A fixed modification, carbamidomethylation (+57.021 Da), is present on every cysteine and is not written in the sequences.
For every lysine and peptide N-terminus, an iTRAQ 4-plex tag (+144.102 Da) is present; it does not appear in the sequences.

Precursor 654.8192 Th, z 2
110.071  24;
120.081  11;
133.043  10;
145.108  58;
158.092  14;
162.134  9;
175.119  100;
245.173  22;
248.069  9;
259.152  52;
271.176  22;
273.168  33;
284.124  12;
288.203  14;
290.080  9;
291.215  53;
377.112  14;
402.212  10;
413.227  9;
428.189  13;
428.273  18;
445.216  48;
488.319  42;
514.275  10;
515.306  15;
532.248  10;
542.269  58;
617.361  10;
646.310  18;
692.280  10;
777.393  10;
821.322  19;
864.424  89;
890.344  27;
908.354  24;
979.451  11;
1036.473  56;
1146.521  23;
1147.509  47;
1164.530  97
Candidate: QGDSCESIIR
Assignment confidence: 0.99
Formula: C49[13C]3H89N16[15N]O20S
Share of listed intensity explained: 60%
Protein match: Leucine--tRNA ligase, cytoplasmic (Lars1, Q8BMJ2)
Organism: Mus musculus
Neutral mass: 1307.624 Da
Fragment ions:
| m/z | ion |
|---|---|
| 133.043 | immonium C(cam) |
| 145.108 | cleaved tag |
| 158.092 | y1-NH3 |
| 175.119 | y1 |
| 245.173 | a1 |
| 248.069 | int. SC |
| 271.176 | y2-NH3 |
| 273.168 | b1 |
| 288.203 | y2 |
| 290.080 | int. CE |
| 377.112 | int. SCE |
| 428.189 | b3-NH3 |
| 445.216 | b3 |
| 488.319 | y4 |
| 532.248 | b4 |
| 617.361 | y5 |
| 646.310 | precursor-NH3++ |
| 692.280 | b5 |
| 777.393 | y6 |
| 821.322 | b6 |
| 864.424 | y7 |
| 890.344 | b7-H2O |
| 908.354 | b7 |
| 979.451 | y8 |
| 1036.473 | y9 |

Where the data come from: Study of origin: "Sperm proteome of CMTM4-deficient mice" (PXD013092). The sample was prepared from Mus musculus. The sample: material: sperm; itraq mix: Cmtm4 knockout and wild type. Proteolysis: trypsin. For these measurements the instrument was Q Exactive.